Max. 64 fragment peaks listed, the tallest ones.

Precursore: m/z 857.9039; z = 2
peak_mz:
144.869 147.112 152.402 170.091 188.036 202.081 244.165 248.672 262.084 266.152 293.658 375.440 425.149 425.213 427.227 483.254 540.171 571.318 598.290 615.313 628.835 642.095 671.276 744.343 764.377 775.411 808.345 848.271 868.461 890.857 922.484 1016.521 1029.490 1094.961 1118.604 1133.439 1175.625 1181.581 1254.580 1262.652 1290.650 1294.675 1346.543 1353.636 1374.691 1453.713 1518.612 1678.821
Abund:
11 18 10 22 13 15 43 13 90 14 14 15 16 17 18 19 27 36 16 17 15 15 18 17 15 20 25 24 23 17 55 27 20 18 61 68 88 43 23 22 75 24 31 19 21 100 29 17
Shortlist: {"[Carbamidomethyl]-GM[Oxidation]YDGPVFDLTTTPK": "probable"}
Modifications: carbamidomethylation on the N-terminus and oxidation on M2
Chemical formula: C76H115N17O26S
Theoretical neutral mass: 1713.7920 Da
Bonds covered: 8 of 14
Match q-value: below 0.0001
Protein match: Dihydropyrimidinase-related protein 3 (DPYSL3, Q14195)
Taxon: Homo sapiens
Observed mass: 1713.793 Da
Stretches of unproven order: G1-M2, P6-V7, D9-T13
Interpreted peaks: y13 (1453.71), b2 (262.08), y11 (1175.63), y12 (1290.65), y10 (1118.60), y8 (922.48), y2 (244.17), b4 (540.17), y7 (775.41), y1 (147.11), b3 (425.15)

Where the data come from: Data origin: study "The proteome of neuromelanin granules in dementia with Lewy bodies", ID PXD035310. The analysed material came from Homo sapiens. The sample was digested using trypsin. Instrument = Orbitrap Fusion Lumos; fragmentation = HCD.